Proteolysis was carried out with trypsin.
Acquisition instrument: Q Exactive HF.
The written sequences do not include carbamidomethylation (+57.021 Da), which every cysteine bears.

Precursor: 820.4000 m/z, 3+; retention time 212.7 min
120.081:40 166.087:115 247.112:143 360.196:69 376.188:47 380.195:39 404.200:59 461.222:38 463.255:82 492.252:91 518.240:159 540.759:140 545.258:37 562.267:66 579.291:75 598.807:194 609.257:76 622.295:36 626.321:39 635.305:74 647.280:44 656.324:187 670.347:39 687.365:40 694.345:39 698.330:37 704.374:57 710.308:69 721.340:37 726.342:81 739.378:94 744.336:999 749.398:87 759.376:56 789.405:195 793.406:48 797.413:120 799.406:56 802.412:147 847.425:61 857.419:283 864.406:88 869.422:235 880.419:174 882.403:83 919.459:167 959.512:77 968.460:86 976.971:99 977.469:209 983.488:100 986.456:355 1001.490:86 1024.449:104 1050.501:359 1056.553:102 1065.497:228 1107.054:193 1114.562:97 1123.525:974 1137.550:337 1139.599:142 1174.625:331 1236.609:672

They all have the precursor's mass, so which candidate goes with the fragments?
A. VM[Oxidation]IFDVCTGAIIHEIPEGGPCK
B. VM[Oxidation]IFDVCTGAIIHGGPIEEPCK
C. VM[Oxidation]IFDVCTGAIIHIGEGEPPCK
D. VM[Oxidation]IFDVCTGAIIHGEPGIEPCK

Result: A, VM[Oxidation]IFDVCTGAIIHEIPEGGPCK. Matched b and y fragment ions: 18 for A, 13 for B, 13 for C and 13 for D.

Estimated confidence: firm
Ion assignments: imm F at 120.081, b2 at 247.112, b3 at 360.196, int IFD at 376.188, int IHE at 380.195, y3 at 404.200, y4 at 461.222, y5 at 518.240, y10^2 at 562.267, b5 at 622.295, y6 at 647.280, y14^2 at 739.378, y7 at 744.336, y8 at 857.419, y17^2 at 919.459, y9-H2O at 968.460, y18^2 at 976.971, y18^2 13C at 977.469, y9 at 986.456, y19^2 at 1050.501, y20^2 at 1107.054, y10 at 1123.525, y11 at 1236.609